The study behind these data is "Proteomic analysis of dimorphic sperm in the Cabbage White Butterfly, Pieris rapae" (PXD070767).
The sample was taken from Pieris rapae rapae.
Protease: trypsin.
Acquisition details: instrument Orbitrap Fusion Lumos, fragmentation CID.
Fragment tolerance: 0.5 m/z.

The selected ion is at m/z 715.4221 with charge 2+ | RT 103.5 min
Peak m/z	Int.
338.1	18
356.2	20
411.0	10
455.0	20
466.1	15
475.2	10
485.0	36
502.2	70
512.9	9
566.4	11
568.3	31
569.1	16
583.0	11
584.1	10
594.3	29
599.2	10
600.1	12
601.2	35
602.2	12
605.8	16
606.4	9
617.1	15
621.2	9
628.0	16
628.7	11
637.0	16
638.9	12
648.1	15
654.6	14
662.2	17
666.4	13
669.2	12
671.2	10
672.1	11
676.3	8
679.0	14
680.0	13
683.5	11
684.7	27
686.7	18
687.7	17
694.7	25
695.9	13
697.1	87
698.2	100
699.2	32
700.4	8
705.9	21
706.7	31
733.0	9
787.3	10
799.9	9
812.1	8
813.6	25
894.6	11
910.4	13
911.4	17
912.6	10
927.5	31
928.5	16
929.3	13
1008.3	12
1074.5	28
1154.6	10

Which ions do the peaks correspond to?
338.1 is b3-H2O | 356.2 is b3 | 475.2 is a4 | 502.2 is y4 | 594.3 is y10^2+ | 599.2 is b5-H2O | 600.1 is b5-NH3 | 601.2 is y5 | 602.2 is y5 iso1 | 617.1 is b5 | 698.2 is b6-H2O | 699.2 is b6-H2O iso1 | 706.7 is prec-H2O^2+ | 910.4 is b8-H2O or y8-NH3 | 911.4 is b8-NH3 | 927.5 is y8 | 1074.5 is y9

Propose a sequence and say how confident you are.
* ELLFNVLVNQLK	0.99

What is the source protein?
Uncharacterized protein (A0A220K8I3), residues 211 to 222; it is shared, with other genes numbering 1.

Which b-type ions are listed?
b3 and b5.